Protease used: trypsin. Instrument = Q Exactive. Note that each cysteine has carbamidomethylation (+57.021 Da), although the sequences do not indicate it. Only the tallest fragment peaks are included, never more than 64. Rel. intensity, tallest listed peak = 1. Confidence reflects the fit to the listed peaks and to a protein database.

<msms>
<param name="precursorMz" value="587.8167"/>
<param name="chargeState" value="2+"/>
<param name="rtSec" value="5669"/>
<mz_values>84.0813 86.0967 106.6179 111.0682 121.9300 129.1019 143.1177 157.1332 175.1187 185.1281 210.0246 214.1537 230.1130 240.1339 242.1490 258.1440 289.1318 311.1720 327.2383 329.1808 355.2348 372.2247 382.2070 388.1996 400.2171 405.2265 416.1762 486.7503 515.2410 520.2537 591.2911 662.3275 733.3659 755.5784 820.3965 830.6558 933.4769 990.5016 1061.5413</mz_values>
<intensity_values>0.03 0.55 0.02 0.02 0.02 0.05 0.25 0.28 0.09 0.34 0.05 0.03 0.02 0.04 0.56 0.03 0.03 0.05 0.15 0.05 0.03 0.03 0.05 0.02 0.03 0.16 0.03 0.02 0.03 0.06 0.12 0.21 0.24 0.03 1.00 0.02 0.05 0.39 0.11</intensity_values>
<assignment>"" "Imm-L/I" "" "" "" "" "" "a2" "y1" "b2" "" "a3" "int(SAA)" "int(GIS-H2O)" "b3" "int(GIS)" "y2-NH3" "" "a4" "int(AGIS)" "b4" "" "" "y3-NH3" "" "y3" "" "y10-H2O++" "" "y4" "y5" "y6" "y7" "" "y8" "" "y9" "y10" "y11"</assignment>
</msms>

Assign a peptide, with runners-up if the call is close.
LAGISAAADVMR
Confidence in the match: 99%

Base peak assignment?
The ion y8 accounts for m/z 820.3965: the last 8 residues (SAAADVMR), charge 1+.

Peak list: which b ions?
b2, b3 and b4.